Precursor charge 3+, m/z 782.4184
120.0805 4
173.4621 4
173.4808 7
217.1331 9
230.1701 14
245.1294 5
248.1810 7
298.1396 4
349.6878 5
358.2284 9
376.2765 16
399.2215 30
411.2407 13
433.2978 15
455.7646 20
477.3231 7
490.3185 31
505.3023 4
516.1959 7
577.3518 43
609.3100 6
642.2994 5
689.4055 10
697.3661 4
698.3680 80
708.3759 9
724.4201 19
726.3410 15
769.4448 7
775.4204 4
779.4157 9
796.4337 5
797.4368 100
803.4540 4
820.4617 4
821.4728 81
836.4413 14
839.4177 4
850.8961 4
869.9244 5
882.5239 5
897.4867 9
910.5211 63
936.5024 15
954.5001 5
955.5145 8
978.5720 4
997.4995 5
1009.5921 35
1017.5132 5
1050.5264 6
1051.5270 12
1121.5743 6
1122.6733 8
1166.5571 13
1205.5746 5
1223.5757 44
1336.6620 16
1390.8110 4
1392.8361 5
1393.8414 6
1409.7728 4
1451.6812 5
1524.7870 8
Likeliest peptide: [TMT6plex]-GAPGGEVLVLGDDDPFSGGK[TMT6plex]
Chance of being right: 0.99
PTMs: a TMT 6/10/11-plex tag on the N-terminus and a TMT 6/10/11-plex tag on K20 | Calculated monoisotopic mass: 2344.2316 Da | Matched intensity: 74% | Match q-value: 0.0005 | Taxon: Chlamydomonas reinhardtii | Precursor neutral mass: 2344.233 Da | Order taken from the database: G1-A2, P3-E6
Annotated peaks:
- immonium F, 120.0805
- int PF-CO, 217.1331
- intact tag, 230.1701
- int PF, 245.1294
- b(2), 358.2284
- y(1), 376.2765
- int GEVL, 399.2215
- y(6)(2+), 411.2407
- y(2), 433.2978
- y(3), 490.3185
- y(4), 577.3518
- b(6), 698.3680
- y(5), 724.4201
- a(7), 769.4448
- b(7), 797.4368
- y(6), 821.4728
- a(8), 882.5239
- b(8), 910.5211
- y(7), 936.5024
- b(9), 1009.5921
- y(8), 1051.5270
- b(10), 1122.6733
- y(9), 1166.5571
- y(10)-H2O, 1205.5746
- y(10), 1223.5757
- y(11), 1336.6620
- b(14), 1524.7870

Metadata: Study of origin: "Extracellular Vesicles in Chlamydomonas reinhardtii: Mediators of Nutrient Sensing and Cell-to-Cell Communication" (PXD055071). Sample species: Chlamydomonas reinhardtii. The study examines extracellular vesicles released by the green microalga Chlamydomonas reinhardtii at different growth stages and under nitrogen depletion. EV proteomes were compared across logarithmic growth, nitrogen depletion and plateau (stationary) stage cultures, each in triplicate. Cells grown in TAP or nitrogen-free TAP under continuous light at 25 °C; extracellular vesicles isolated from culture medium and proteins analysed by LC-MS/MS on an Orbitrap Fusion. Conditions of this sample: material: extracellular vesicles from culture medium. Digest: trypsin. Spectra were recorded on Orbitrap Fusion using HCD fragmentation.